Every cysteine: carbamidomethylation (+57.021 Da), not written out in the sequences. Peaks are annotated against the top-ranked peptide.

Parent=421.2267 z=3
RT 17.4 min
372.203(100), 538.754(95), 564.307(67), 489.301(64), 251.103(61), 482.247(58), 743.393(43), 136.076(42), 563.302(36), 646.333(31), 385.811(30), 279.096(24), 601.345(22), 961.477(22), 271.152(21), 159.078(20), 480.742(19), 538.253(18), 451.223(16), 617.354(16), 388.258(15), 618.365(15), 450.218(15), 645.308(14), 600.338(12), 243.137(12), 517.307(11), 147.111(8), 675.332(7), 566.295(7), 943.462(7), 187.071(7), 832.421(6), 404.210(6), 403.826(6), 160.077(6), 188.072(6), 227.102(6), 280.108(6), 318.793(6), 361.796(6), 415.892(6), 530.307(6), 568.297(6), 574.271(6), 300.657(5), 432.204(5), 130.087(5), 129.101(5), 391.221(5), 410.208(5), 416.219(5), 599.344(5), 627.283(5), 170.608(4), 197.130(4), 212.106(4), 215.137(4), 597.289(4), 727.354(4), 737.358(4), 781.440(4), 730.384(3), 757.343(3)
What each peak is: 147.11: y1 +K, 388.26: y4 +GLA, 489.30: y5 +T, 617.35: y6 +Q, 271.15: b3 +RGG, 482.25: b5 +PN, 645.31: b6 +Y, 129.10: y1-H2O, 130.09: y1-NH3, 599.34: y6-H2O, 600.34: y6-NH3, 136.08: Y immonium
Leading candidate: RGGPNYQTGLAK (firm, 99%)
Calculated mass: 1260.6575 Da
Explained intensity: 24%
Protein match: ATP citrate synthase (CEY00_Acc21488, A0A2R6Q758)
Position in protein: 376-387
Protein's organism: Actinidia chinensis
Observed mass: 1260.658 Da
Order not fixed by the main ion series: R1-G3, P4-N5, G9-A11

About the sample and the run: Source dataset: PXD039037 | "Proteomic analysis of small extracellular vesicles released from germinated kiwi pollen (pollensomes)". The sample derives from Actinidia chinensis. The sample: material: extracellular vesicles from pollen; treatment: germinated pollen; medium: germination medium (10% sucrose, boric acid, calcium nitrate). Cleaved with trypsin. Instrument = TripleTOF 6600.